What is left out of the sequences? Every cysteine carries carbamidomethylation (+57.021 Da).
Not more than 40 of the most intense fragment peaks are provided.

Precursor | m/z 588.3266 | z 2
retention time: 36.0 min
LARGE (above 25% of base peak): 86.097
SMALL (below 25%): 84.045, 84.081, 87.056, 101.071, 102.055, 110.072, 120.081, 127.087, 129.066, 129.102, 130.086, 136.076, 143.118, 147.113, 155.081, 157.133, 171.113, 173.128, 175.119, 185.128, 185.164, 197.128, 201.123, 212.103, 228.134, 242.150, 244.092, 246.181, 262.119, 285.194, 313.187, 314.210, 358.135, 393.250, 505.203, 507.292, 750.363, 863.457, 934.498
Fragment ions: y1 +K (147.113); y2 +V (246.181); y3 +F (393.250); y4 +N (507.292); y7 +LNE (863.457); y8 +A (934.498); b2 +AG (129.066); b3 +I (242.150); b4 +A (313.187); y1-H2O (129.102); y1-NH3 (130.086); a2 (101.071); a4 (285.194); GI-CO internal (143.118); IA-CO internal (157.133); GI internal (171.113); IA internal (185.128); LN internal (228.134); NE internal (244.092); NF internal (262.119); NEN internal (358.135); NENF internal (505.203); imm E-H2O (84.045); imm K-NH3 (84.081); imm L/I (86.097); imm N (87.056); imm E (102.055); imm F (120.081)
Assignment: AGIALNENFVK - near certain
Formula: C53H86N14O16; Precursor error: +3.4 ppm; Backbone bonds with an ion: 7 of 10; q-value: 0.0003

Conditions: The proteins underwent trypsin digestion. Peptides were fragmented with HCD.